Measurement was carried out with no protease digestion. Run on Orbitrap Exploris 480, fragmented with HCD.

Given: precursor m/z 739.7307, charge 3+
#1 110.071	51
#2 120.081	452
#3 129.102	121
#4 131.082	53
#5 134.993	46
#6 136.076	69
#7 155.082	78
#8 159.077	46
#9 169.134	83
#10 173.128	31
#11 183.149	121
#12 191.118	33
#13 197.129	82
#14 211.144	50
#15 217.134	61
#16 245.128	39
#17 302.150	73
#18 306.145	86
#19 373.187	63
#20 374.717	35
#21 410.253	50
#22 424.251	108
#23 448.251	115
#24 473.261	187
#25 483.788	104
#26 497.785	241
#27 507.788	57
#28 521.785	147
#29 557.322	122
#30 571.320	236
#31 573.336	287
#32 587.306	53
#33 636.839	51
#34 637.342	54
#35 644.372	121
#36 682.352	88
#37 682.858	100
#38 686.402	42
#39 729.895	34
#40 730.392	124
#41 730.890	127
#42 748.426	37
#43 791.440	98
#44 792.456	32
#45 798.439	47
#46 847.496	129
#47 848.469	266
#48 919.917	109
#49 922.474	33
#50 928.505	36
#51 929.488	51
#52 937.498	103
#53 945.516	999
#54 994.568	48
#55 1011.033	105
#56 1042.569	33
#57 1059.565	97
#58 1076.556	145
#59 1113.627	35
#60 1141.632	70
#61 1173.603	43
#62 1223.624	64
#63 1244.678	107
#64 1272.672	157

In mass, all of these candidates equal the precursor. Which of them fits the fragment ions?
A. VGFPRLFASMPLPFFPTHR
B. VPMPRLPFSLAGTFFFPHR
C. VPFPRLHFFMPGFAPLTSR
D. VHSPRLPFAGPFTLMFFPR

Option C, VPFPRLHFFMPGFAPLTSR. b and y ions matched: 3 for A, 4 for B, 20 for C and 1 for D.

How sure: 0.99
Annotated peaks:
immonium H	110.071
immonium F	120.081
int PG	155.082
a2	169.134
int PL-CO	183.149
b2	197.129
int PL	211.144
y2-NH3	245.128
int PGF	302.150
int PGFA	373.187
b7++	424.251
y9++	473.261
b8++	497.785
b9++	571.320
y5	573.336
b10++	636.839
b10++ iso1	637.342
y6	644.372
int PFPRLH	748.426
y7	791.440
int PRLHFF	798.439
b7	847.496
y8	848.469
y16++	937.498
y9	945.516
b8	994.568
y17++	1011.033
y18++	1059.565
y10	1076.556
b9	1141.632
y11	1223.624
a10	1244.678
b10	1272.672